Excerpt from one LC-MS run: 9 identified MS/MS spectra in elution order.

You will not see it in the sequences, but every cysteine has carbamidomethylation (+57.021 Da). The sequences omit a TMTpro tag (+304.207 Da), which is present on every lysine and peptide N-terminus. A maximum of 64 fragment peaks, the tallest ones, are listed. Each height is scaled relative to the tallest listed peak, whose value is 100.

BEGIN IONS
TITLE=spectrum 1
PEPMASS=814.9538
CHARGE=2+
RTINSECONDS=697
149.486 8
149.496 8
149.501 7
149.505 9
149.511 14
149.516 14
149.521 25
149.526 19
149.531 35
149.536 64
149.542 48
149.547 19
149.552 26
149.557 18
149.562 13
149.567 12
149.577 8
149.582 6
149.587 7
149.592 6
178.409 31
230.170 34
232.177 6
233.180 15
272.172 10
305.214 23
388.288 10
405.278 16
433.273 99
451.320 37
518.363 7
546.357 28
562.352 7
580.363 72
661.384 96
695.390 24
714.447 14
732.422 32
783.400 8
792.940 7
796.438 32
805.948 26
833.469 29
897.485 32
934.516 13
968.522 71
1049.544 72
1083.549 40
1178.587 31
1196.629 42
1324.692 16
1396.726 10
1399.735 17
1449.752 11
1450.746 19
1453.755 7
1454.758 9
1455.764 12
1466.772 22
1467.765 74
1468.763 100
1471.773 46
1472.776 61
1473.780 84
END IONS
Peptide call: QLDATTDEK 99%
Theoretical neutral mass: 1627.8914 Da | Bonds covered: 8 of 8 | Stretches of unproven order: none
Labelled peaks: {"451.320": "y1", "580.363": "y2", "695.390": "y3", "796.438": "y4", "897.485": "y5", "968.522": "y6", "1083.549": "y7", "1196.629": "y8", "433.273": "b1", "546.357": "b2", "661.384": "b3", "732.422": "b4", "833.469": "b5", "934.516": "b6", "1049.544": "b7", "1178.587": "b8", "562.352": "y2-H2O", "405.278": "a1", "518.363": "a2", "805.948": "prec-H2O(2+)", "305.214": "whole tag"}

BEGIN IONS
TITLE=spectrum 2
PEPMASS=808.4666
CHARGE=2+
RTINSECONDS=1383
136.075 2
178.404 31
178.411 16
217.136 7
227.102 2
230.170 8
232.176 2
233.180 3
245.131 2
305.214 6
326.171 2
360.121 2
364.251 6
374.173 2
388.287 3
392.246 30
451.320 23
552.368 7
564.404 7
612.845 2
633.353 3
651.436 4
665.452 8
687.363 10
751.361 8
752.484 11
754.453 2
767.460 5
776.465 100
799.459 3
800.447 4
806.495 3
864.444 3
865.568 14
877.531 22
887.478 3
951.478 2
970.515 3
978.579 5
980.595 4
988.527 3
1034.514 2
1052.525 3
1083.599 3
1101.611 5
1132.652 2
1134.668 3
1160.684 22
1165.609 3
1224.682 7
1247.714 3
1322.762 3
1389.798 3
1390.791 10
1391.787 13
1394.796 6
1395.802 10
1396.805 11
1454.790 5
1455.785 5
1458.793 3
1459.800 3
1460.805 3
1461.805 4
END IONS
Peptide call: SPM(ox)DLSTIK 99%
Theoretical neutral mass: 1614.9148 Da | Bonds covered: 7 of 8 | Stretches of unproven order: P2-M3
Labelled peaks: {"451.320": "y1", "564.404": "y2", "665.452": "y3", "752.484": "y4", "865.568": "y5", "980.595": "y6", "1224.682": "y8", "612.845": "y8(2+)", "392.246": "b1", "751.361": "b4", "864.444": "b5", "951.478": "b6", "1052.525": "b7", "1165.609": "b8", "1160.684": "y8-CH4SO", "687.363": "b4-CH4SO", "800.447": "b5-CH4SO", "887.478": "b6-CH4SO", "988.527": "b7-CH4SO", "1034.514": "b7-H2O", "1101.611": "b8-CH4SO", "364.251": "a1", "776.465": "prec-CH4SO(2+)", "799.459": "prec-H2O(2+)", "360.121": "PM(ox)D internal", "305.214": "whole tag"}

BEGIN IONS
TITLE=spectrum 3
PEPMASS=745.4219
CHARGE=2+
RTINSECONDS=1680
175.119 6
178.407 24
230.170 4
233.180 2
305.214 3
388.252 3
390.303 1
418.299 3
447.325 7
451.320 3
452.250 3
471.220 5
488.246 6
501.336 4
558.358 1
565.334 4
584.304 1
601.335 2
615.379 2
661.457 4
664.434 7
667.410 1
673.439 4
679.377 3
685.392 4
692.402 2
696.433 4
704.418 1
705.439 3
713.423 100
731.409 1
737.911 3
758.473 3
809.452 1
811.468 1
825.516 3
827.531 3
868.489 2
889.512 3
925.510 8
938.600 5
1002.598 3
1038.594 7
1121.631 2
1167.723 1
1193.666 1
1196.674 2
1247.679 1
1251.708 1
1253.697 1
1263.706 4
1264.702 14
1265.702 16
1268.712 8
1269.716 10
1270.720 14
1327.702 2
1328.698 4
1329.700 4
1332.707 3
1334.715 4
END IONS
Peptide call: M(ox)IGGPILPSER 90%
Theoretical neutral mass: 1488.8295 Da | Bonds covered: 7 of 10 | Stretches of unproven order: P5-I6, P8-E10
Labelled peaks: {"175.119": "y1", "488.246": "y4", "601.335": "y5", "811.468": "y7", "868.489": "y8", "925.510": "y9", "1038.594": "y10", "452.250": "b1", "565.334": "b2", "679.377": "b4", "889.512": "b6", "1002.598": "b7", "471.220": "y4-NH3", "584.304": "y5-NH3", "501.336": "b2-CH4SO", "558.358": "b3-CH4SO", "615.379": "b4-CH4SO", "825.516": "b6-CH4SO", "938.600": "b7-CH4SO", "713.423": "prec-CH4SO(2+)", "305.214": "whole tag"}

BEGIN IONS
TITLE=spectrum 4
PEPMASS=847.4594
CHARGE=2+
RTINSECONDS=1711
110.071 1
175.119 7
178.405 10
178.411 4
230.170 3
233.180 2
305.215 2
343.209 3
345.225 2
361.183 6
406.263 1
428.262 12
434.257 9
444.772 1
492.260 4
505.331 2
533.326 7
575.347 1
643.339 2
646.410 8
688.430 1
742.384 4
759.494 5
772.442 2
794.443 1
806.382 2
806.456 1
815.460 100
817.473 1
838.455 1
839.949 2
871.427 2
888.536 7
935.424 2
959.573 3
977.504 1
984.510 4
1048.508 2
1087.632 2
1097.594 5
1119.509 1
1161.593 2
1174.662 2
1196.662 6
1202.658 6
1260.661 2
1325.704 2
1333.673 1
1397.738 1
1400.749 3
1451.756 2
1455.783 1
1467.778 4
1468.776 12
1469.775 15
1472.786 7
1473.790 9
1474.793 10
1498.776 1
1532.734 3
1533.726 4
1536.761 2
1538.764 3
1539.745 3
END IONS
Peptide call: EVLLEAQDM(ox)AVR 99%
Theoretical neutral mass: 1692.9041 Da | Bonds covered: 10 of 11 | Stretches of unproven order: A10-V11
Labelled peaks: {"175.119": "y1", "345.225": "y3", "492.260": "y4", "806.382": "y7", "935.424": "y8", "1048.508": "y9", "1161.593": "y10", "1260.661": "y11", "434.257": "b1", "533.326": "b2", "646.410": "b3", "759.494": "b4", "888.536": "b5", "959.573": "b6", "1087.632": "b7", "1202.658": "b8", "428.262": "y4-CH4SO", "742.384": "y7-CH4SO", "871.427": "y8-CH4SO", "984.510": "y9-CH4SO", "1097.594": "y10-CH4SO", "1196.662": "y11-CH4SO", "406.263": "a1", "505.331": "a2", "1174.662": "a8", "815.460": "prec-CH4SO(2+)", "838.455": "prec-H2O(2+)", "305.215": "whole tag"}

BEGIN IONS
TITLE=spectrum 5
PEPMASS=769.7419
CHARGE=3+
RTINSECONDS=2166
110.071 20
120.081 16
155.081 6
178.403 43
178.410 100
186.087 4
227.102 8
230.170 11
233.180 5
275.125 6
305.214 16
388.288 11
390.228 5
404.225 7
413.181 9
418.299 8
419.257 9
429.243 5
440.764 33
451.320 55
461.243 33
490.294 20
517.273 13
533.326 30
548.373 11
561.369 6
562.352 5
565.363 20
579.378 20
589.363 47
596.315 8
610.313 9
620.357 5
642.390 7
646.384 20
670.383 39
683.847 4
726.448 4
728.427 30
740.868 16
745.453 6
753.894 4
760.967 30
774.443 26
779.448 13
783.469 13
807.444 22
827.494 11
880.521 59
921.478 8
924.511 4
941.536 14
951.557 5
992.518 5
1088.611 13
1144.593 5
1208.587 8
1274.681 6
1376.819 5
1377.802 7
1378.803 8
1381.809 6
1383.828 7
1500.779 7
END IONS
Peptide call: LDHHPEWFNVYNK 99%
Theoretical neutral mass: 2306.2093 Da | Bonds covered: 11 of 12 | Stretches of unproven order: P5-E6
Labelled peaks: {"451.320": "y1", "565.363": "y2", "728.427": "y3", "827.494": "y4", "941.536": "y5", "1088.611": "y6", "1274.681": "y7", "1500.779": "y9", "418.299": "b1", "533.326": "b2", "670.383": "b3", "807.444": "b4", "404.225": "b4(2+)", "517.273": "b6(2+)", "610.313": "b7(2+)", "683.847": "b8(2+)", "740.868": "b9(2+)", "924.511": "y5-NH3", "642.390": "a3", "779.448": "a4", "413.181": "PEW internal", "110.071": "immonium H", "120.081": "immonium F", "305.214": "whole tag"}

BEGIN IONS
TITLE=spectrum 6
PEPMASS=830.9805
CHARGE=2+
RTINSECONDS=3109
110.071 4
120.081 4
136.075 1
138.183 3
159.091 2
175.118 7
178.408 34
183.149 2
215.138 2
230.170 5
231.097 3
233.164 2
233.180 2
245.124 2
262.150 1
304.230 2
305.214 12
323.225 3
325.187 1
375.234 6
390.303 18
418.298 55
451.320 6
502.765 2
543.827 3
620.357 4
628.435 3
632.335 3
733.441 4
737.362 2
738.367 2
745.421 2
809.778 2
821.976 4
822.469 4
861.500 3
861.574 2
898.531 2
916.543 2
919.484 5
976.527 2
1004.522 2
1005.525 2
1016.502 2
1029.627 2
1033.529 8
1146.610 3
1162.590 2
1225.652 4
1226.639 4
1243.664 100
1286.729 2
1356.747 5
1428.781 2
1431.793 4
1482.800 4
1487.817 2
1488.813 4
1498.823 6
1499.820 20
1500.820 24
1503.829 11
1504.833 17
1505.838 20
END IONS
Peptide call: LPLNSSLGAELSR 99%
Theoretical neutral mass: 1659.9480 Da | Bonds covered: 9 of 12 | Stretches of unproven order: G8-E10
Labelled peaks: {"175.118": "y1", "262.150": "y2", "375.234": "y3", "632.335": "y6", "745.421": "y7", "919.484": "y9", "1033.529": "y10", "1146.610": "y11", "1243.664": "y12", "418.298": "b1", "628.435": "b3", "916.543": "b6", "1029.627": "b7", "1286.729": "b10", "245.124": "y2-NH3", "1016.502": "y10-NH3", "1225.652": "y12-H2O", "1226.639": "y12-NH3", "898.531": "b6-H2O", "390.303": "a1", "821.976": "prec-H2O(2+)", "822.469": "prec-NH3(2+)", "325.187": "PLN internal", "305.214": "whole tag"}

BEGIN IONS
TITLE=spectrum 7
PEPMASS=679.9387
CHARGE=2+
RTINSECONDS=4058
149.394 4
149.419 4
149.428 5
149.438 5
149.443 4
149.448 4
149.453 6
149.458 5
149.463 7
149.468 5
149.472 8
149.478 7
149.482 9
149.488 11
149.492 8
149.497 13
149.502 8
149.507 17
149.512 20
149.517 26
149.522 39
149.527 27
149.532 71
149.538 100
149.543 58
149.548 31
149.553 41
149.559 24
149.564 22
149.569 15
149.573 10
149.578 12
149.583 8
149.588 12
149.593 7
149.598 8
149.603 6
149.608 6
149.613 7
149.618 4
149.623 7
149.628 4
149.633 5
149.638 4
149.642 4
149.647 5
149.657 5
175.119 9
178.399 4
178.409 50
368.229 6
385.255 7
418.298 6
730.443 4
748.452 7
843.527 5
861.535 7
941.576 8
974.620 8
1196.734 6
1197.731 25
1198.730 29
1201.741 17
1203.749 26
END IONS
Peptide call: LGSVSLIPLR 90%
Theoretical neutral mass: 1357.8618 Da | Bonds covered: 5 of 9 | Stretches of unproven order: G2-S5, P8-L9
Labelled peaks: {"175.119": "y1", "385.255": "y3", "941.576": "y9", "418.298": "b1", "748.452": "b5", "861.535": "b6", "974.620": "b7", "368.229": "y3-NH3", "730.443": "b5-H2O", "843.527": "b6-H2O"}

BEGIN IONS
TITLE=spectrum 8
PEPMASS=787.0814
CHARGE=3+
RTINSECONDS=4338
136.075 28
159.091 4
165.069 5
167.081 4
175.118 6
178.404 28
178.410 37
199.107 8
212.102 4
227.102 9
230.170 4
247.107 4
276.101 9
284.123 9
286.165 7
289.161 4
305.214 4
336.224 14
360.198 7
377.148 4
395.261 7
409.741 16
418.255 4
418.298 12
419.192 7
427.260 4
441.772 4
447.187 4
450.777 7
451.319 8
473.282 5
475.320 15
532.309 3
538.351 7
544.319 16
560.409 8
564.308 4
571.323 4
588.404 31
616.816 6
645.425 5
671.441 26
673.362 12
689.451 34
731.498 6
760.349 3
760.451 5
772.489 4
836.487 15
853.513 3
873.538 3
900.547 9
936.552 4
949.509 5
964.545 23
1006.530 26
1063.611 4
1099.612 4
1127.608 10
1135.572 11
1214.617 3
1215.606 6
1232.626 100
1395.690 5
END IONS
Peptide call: LGLTM(ox)QYPEGYLEALANR 99%
Theoretical neutral mass: 2358.2214 Da | Bonds covered: 16 of 17 | Stretches of unproven order: Y11-L12
Labelled peaks: {"175.118": "y1", "289.161": "y2", "360.198": "y3", "473.282": "y4", "544.319": "y5", "673.362": "y6", "949.509": "y8", "1006.530": "y9", "1135.572": "y10", "1232.626": "y11", "616.816": "y11(2+)", "1395.690": "y12", "418.298": "b1", "475.320": "b2", "588.404": "b3", "689.451": "b4", "836.487": "b5", "964.545": "b6", "1127.608": "b7", "1214.617": "y11-H2O", "1215.606": "y11-NH3", "671.441": "b4-H2O", "772.489": "b5-CH4SO", "900.547": "b6-CH4SO", "1063.611": "b7-CH4SO", "560.409": "a3", "936.552": "a6", "1099.612": "a7", "199.107": "PE-CO internal", "227.102": "PE internal", "276.101": "M(ox)Q internal", "284.123": "PEG internal", "377.148": "TM(ox)Q internal", "447.187": "YPEG internal", "136.075": "immonium Y", "305.214": "whole tag"}

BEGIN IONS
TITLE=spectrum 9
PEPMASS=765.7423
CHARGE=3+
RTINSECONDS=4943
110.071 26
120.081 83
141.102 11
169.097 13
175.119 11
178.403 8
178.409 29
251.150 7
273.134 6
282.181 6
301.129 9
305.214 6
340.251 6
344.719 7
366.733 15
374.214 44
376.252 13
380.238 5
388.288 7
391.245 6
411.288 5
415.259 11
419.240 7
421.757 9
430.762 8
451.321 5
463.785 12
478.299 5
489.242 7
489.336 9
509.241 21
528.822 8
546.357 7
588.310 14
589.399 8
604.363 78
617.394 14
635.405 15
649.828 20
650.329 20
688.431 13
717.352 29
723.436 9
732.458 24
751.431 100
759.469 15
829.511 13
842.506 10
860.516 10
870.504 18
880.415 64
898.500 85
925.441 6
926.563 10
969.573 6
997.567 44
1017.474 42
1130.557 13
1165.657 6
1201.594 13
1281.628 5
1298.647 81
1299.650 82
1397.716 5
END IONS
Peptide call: ALDFFVPALHYEVDAQR 99%
Theoretical neutral mass: 2294.2020 Da | Bonds covered: 15 of 16 | Stretches of unproven order: A15-Q16
Labelled peaks: {"175.119": "y1", "374.214": "y3", "489.242": "y4", "588.310": "y5", "717.352": "y6", "880.415": "y7", "1017.474": "y8", "509.241": "y8(2+)", "1130.557": "y9", "1201.594": "y10", "1298.647": "y11", "649.828": "y11(2+)", "1397.716": "y12", "376.252": "b1", "489.336": "b2", "604.363": "b3", "751.431": "b4", "898.500": "b5", "997.567": "b6", "1165.657": "b8", "1281.628": "y11-NH3", "723.436": "a4", "870.504": "a5", "969.573": "a6", "141.102": "PA-CO internal", "169.097": "PA internal", "251.150": "LH internal", "273.134": "HY-CO internal", "282.181": "PAL internal", "301.129": "HY internal", "419.240": "PALH internal", "110.071": "immonium H", "120.081": "immonium F", "305.214": "whole tag", "650.329": "y11(2+) isotope", "1299.650": "y11 isotope"}

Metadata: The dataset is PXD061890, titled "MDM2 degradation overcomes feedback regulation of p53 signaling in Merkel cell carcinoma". The sample was taken from Homo sapiens. Proteins were subjected to digestion with trypsin. Which instrument and fragmentation? Orbitrap Fusion Lumos and HCD.